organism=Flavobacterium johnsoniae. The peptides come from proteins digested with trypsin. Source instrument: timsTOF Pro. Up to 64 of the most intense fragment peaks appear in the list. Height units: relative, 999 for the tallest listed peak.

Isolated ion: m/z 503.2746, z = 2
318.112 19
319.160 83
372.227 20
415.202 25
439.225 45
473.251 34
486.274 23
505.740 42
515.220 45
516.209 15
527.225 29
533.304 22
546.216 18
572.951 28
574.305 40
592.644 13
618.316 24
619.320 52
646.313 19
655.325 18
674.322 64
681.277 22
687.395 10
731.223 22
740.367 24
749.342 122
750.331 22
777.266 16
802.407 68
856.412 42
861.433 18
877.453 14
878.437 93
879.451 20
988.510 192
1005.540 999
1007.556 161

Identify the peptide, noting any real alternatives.
KKMDAIDGK (prob. 99%)

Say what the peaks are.
1005.540 (p), 749.342 (y7), 319.160 (y3), 802.407 (b7), 439.225 (y8^2), 574.305 (b5), 618.316 (y6), 877.453 (y8), 687.395 (b6)

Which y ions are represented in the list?
y3, y6, y7 and y8.

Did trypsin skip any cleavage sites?
2 skipped, after K1 and K2.

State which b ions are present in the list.
b5, b6 and b7.

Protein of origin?
Cell surface protein SprA (BKM63_09260, A0A1J7BT01), residues 96 to 104; it is shared, with other genes numbering 1.